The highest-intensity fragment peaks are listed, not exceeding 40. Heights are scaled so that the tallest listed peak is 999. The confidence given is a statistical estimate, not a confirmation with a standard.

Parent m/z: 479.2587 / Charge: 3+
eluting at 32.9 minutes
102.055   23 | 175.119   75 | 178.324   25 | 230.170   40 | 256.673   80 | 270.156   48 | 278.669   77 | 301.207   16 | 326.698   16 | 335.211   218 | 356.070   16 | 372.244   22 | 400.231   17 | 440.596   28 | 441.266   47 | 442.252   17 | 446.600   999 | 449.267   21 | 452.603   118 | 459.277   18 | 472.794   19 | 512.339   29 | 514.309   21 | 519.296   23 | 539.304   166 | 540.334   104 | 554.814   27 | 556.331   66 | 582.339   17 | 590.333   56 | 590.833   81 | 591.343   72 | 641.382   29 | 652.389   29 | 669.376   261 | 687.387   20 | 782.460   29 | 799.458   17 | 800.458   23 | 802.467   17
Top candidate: (tmt)-AAS(ph)VELPQRR, confident
Monoisotopic mass: 1434.7547 Da
Share of listed intensity explained: 77%
Cleavages seen: 7 of 9
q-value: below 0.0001
Protein: Striated muscle-specific serine/threonine-protein kinase (Speg, Q62407)
Location: 2040-2049
Peak identities: y1 = 175.119 | y3 = 459.277 | y4 = 556.331 | y4 2+ = 278.669 | y5 2+ = 335.211 | y7 2+ = 449.267 | b1 = 301.207 | b2 = 372.244 | y3-NH3 = 442.252 | y4-NH3 = 539.304 | y4-NH3 2+ = 270.156 | y5-NH3 = 652.389 | y5-NH3 2+ = 326.698 | y9-H3PO4 2+ = 519.296 | b3-H3PO4 = 441.266 | b4-H3PO4 = 540.334 | b5-H3PO4 = 669.376 | b6-H3PO4 = 782.460 | b9-H3PO4 2+ = 582.339 | precursor-H3PO4 3+ = 446.600 | E immonium = 102.055 | cleaved tag = 230.170

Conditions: The sample derives from Mus musculus. The study asks how the natural compound Corylin delays aging in mice, using proteome, phosphoproteome and lysine acetylome profiling of quadriceps, kidney and liver from male and female mice. Young, aged, and aged Corylin-treated mice are compared, with samples multiplexed by TMT 10-plex labeling alongside a pooled reference channel. These runs are the phosphoproteome part. Sample details: strain: C57BL/6J; material: quadriceps muscle; extract: TiO2 phosphopeptide enrichment (acetyl-lysine flow-through); sex: female; mixed groups: young, aged, aged + Corylin, pooled reference. For digestion, trypsin was used. The measurements were made on Orbitrap Fusion Lumos.